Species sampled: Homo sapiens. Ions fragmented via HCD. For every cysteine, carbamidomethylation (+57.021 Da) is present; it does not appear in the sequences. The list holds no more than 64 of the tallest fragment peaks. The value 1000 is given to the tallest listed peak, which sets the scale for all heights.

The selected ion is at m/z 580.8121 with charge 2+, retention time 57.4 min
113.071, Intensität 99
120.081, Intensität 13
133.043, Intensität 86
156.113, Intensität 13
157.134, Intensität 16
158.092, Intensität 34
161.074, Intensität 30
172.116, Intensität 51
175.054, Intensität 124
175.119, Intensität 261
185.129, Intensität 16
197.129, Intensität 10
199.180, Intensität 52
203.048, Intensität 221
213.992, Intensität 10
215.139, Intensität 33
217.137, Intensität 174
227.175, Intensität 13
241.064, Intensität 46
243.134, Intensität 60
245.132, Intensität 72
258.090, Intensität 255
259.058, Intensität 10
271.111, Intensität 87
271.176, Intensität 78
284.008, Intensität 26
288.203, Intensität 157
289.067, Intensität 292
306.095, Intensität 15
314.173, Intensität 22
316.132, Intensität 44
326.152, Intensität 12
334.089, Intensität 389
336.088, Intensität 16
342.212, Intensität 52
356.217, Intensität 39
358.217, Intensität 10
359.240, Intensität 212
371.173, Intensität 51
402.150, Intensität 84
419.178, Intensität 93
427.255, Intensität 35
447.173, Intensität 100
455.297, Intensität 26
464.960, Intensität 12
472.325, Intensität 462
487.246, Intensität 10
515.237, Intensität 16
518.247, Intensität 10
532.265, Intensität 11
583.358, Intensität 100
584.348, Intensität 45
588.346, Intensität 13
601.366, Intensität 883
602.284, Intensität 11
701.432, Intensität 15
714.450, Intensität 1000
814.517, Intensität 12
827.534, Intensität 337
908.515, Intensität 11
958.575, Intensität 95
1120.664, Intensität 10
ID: (+42.01)-CMLIELALR
Confidence: 99%
Share of listed intensity explained: 80%
Cleavages seen: 8 of 8
Taxon: Homo sapiens
Neutral mass: 1159.610 Da
Stretches of unproven order: none
Labelled peaks: 133.043 = imm. C(cam), 157.134 = internal LA-CO, 158.092 = y1-NH3, 175.054 = a1, 175.119 = y1, 185.129 = internal LA, 199.180 = internal LI-CO, 203.048 = b1, 215.139 = internal IE-CO, 217.137 = internal ML-CO, 227.175 = internal LI, 243.134 = internal IE, 245.132 = internal ML, 271.176 = y2-NH3, 288.203 = y2, 306.095 = a2, 314.173 = internal ELA, 334.089 = b2, 342.212 = y3-NH3, 356.217 = internal LIE, 358.217 = internal MLI, 359.240 = y3, 419.178 = a3, 427.255 = internal IELA, 447.173 = b3, 455.297 = y4-NH3, 472.325 = y4, 583.358 = y5-H2O, 601.366 = y5, 714.450 = y6, 827.534 = y7, 958.575 = y8